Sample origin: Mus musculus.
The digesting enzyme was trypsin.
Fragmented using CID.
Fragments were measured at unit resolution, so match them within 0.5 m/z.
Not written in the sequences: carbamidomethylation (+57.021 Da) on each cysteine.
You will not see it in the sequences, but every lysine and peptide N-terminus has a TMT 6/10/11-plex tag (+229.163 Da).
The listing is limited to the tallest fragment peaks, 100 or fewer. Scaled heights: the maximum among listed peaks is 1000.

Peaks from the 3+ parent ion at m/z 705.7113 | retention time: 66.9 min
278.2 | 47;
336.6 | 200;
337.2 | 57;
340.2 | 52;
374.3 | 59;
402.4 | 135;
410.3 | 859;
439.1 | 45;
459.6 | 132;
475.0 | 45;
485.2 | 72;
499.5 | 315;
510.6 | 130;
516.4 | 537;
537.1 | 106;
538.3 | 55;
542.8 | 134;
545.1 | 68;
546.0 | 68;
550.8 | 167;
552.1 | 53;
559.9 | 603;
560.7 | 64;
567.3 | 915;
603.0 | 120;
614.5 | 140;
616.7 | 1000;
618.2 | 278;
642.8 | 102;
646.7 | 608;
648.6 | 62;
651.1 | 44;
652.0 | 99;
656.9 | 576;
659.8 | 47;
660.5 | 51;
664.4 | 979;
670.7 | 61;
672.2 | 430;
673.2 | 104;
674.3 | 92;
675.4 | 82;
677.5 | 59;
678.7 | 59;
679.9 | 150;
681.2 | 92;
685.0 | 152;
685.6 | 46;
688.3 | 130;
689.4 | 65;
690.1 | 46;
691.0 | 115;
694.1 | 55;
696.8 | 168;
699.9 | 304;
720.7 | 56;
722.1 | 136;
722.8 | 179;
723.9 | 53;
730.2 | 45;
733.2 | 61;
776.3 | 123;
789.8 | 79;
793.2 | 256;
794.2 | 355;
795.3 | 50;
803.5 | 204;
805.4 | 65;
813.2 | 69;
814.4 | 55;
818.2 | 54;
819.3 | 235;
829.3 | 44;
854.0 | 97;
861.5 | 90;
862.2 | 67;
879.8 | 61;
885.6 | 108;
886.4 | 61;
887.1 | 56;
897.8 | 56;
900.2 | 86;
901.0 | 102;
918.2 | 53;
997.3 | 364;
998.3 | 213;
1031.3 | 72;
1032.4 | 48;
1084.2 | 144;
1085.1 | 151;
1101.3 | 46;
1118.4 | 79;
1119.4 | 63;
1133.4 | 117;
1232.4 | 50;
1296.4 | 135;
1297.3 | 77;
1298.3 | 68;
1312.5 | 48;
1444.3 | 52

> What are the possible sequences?
* RFNGDVLSPSYIQSFR | very strong

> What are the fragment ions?
410.3 (b5(2+)), 559.9 (b8(2+)), 516.4 (b7(2+) or b2-NH3), 997.3 (y8), 499.5 (y8(2+)), 699.9 (p-H2O(3+)), 819.3 (b5), 998.3 (y8 iso1), 550.8 (b8-H2O(2+)), 542.8 (y9(2+)), 459.6 (b6(2+)), 537.1 (y4), 642.8 (b10-H2O(2+)), 652.0 (b10(2+)), 854.0 (b13(2+)), 897.8 (b14(2+))

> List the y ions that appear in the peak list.
y4, y8 and y9.

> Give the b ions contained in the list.
b5, b6, b8, b10, b13 and b14.